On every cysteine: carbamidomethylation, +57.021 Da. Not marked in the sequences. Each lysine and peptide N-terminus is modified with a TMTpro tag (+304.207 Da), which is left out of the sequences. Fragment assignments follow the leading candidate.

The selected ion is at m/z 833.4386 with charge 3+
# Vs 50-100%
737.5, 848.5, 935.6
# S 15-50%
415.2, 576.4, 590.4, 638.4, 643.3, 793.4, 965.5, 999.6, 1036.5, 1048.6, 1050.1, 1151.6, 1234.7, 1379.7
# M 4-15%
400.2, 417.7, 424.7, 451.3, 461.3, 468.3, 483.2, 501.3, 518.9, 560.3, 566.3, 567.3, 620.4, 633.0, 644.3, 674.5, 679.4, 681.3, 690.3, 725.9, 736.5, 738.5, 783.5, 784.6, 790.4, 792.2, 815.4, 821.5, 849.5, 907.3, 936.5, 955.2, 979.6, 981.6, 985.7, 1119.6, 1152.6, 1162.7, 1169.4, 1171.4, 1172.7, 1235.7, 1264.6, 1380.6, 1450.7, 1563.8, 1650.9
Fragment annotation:
400.2 → y3
501.3 → y4
638.4 → y5
848.5 → y7
424.7 → y7²⁺
935.6 → y8
468.3 → y8²⁺
1048.6 → y9
1119.6 → y10
560.3 → y10²⁺
1234.7 → y11
674.5 → y12²⁺
955.2 → y17²⁺
461.3 → b2
590.4 → b3
737.5 → b4
965.5 → b6
1036.5 → b7
518.9 → b7²⁺
1151.6 → b8
576.4 → b8²⁺
1264.6 → b9
633.0 → b9²⁺
1379.7 → b10
690.3 → b10²⁺
1450.7 → b11
725.9 → b11²⁺
1563.8 → b12
1650.9 → b13
999.6 → b16²⁺
1050.1 → b17²⁺
1162.7 → b19²⁺
620.4 → y5-H2O
681.3 → b10-H2O²⁺
738.5 → b4 isotope
849.5 → y7 isotope
936.5 → y8 isotope
1152.6 → b8 isotope
1235.7 → y11 isotope
1380.6 → b10 isotope
Plausible peptides:
1) GVEFPMADLDALSPIHTPQR (0.99)
Precursor mass error: -0.8 ppm | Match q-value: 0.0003 | Protein: TOM1-like protein 2 (TOM1L2, Q6ZVM7) | Organism: Homo sapiens | Observed mass: 2497.294 Da | Stretches of unproven order: G1-V2, P5-M6, P14-I15, P18-Q19

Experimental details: The sample derives from Homo sapiens. Proteome integral solubility alteration (PISA) thermal stability assays were used to find proteins whose thermostability changes with calcium, across human cell lysate, yeast lysate and mouse mitochondria. In these runs, HEK293T lysates treated with EGTA, calcium, magnesium or calcium plus magnesium were heated over a 42-62 °C gradient, and the soluble fractions were TMTpro-multiplexed and fractionated. Experimental condition: strain: HEK293T; material: cell lysate, soluble fraction after heating; treatment: thermal gradient 42-62 °C (PISA); fraction: 3. The digest was prepared with trypsin. These are CID spectra acquired on Orbitrap Eclipse. Expect fragment mass errors of up to 0.5 m/z.